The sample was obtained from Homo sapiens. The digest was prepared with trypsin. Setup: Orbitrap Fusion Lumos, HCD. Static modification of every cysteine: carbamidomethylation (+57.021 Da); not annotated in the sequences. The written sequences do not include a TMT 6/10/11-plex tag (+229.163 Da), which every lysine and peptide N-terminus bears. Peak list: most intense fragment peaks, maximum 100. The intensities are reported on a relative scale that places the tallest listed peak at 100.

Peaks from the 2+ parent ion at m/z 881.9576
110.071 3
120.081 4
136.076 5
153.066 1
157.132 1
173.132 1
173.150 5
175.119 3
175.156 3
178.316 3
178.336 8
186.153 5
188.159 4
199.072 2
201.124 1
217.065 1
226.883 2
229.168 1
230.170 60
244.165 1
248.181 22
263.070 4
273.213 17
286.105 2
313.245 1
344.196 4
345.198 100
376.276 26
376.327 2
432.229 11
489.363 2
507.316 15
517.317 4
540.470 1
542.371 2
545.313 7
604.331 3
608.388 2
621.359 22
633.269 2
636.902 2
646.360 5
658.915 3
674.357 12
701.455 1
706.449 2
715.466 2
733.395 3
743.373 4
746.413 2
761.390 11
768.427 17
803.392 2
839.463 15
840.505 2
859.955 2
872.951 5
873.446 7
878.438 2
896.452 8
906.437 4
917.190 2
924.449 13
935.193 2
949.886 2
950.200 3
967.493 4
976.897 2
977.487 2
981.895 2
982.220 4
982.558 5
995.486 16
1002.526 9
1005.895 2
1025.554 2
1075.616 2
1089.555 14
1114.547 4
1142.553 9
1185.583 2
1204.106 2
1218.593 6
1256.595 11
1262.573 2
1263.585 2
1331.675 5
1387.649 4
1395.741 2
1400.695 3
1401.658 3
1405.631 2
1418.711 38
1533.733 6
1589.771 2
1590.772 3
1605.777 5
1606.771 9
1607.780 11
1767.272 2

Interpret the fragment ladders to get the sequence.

A precursor at m/z 881.9576 with charge 2+ means a neutral mass of 1761.901 Da.

y ions: C-terminus first, starting mass water plus a proton (19.018):
y1 376.276: +357.258 = K(+229.16)
y2 507.316: +131.040 = M
y3 621.359: +114.043 = N
y4 768.427: +147.068 = F
y5 839.463: +71.036 = A
y6 1002.526: +163.063 = Y
y7 1089.555: +87.029 = S
y8 1218.593: +129.038 = E
y9 1331.675: +113.082 = L/I
y10 1418.711: +87.036 = S
Step from the final y ion to the whole peptide (MH+): 344.20 = maybe D, after taking off the terminal +229.16

b series, read from the N-terminus, starting from a proton (1.007):
b1 345.198: +344.191 = maybe D, after taking off the terminal +229.16
b2 432.229: +87.031 = S
b3 545.313: +113.084 = L/I
b4 674.357: +129.044 = E
b5 761.390: +87.033 = S
b6 924.449: +163.059 = Y
b7 995.486: +71.037 = A
b8 1142.553: +147.067 = F
b9 1256.595: +114.042 = N
b10 1387.649: +131.054 = M
Difference between MH+ less water and the last b ion: 357.25 = K(+229.16)

Result: [344.191]SLESYAFNMK, incomplete where a mass is shown. I and L are not distinguished.

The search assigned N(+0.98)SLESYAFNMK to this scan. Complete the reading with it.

344.191 Da is (+229.16)-N(+0.98), whose residues add up to 344.190.
Total: 1761.901 Da calculated, 1761.901 Da from the precursor.

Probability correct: 99%
Explained peaks: 376.276: y1+ | 507.316: y2+ | 621.359: y3+ | 768.427: y4+ | 839.463: y5+ | 1002.526: y6+ | 1089.555: y7+ | 1218.593: y8+ | 1331.675: y9+ | 1418.711: y10+ | 345.198: b1+ | 432.229: b2+ | 545.313: b3+ | 674.357: b4+ | 761.390: b5+ | 924.449: b6+ | 995.486: b7+ | 1142.553: b8+ | 1256.595: b9+ | 1387.649: b10+ | 604.331: y3-NH3+ | 1400.695: y10-H2O+ | 743.373: b5-H2O+ | 906.437: b6-H2O+ | 977.487: b7-H2O+ | 517.317: a3+ | 646.360: a4+ | 733.395: a5+ | 896.452: a6+ | 967.493: a7+ | 872.951: parent-H2O++ | 873.446: parent-NH3++ | 201.124: int. SL | 120.081: immonium F | 136.076: immonium Y | 230.170: whole tag